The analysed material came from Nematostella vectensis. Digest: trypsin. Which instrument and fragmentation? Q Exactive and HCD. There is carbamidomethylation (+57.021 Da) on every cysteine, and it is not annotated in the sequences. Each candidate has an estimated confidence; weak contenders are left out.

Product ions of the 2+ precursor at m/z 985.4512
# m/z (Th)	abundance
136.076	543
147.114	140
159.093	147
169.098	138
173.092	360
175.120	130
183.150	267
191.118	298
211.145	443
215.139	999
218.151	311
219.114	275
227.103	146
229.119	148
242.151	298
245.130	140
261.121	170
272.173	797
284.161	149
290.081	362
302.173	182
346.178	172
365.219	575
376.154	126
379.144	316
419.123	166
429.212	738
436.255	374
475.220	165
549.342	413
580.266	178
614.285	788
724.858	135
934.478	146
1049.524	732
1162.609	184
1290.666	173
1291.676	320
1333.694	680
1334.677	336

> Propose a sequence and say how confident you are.
AFCEEGNIDDNGVLAFAK (fairly high)

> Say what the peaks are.
y1 (147.114), y2 (218.151), y3 (365.219), y4 (436.255), y5 (549.342), y10 (1049.524), y11 (1162.609), y13 (1333.694), b2 (219.114), b3 (379.144), a2 (191.118), int(CEE) (419.123)

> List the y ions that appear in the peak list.
y1, y2, y3, y4, y5, y10, y11 and y13.

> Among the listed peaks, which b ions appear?
b2 and b3.

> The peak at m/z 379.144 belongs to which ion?
m/z 379.144 corresponds to b3, i.e. the first 3 residues (AFC), charge 1+.